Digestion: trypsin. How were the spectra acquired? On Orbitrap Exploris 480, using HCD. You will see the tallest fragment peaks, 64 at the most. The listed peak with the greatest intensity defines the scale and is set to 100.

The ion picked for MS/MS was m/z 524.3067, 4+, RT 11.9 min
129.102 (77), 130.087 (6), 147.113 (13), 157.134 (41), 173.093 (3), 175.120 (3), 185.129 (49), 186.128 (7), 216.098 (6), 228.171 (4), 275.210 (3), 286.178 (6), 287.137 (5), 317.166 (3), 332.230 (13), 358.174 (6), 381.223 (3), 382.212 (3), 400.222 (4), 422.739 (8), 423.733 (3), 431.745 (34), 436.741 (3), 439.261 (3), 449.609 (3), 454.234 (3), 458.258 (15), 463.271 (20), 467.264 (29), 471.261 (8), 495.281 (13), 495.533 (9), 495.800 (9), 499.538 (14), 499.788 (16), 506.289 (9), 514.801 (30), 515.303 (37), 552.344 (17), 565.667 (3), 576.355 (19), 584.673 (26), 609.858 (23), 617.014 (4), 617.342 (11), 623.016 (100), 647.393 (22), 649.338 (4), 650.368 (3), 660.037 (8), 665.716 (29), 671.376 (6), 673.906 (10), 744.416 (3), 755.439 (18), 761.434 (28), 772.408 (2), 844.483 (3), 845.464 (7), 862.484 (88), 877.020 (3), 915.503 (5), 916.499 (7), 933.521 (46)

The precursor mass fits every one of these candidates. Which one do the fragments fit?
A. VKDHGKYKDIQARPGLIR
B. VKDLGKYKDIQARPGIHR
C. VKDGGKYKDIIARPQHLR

C, peptide VKDGGKYKDIIARPQHLR.

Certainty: 99%
Interpreted peaks:
- y16+++, 623.016
- y17+++, 665.716
- y15+++, 584.673
- y10++, 609.858
- y12++, 755.439
- y9++, 552.344
- y17++++ iso1, 499.788
- y17++++, 499.538
- y11++, 673.906
- y8++, 495.800
- KDGG internal, 358.174
- b4, 400.222
- b2, 228.171
- y5, 650.368
- b4-H2O, 382.212
- y1, 175.120
- y11+++, 449.609
- y14+++, 565.667
- y7++, 439.261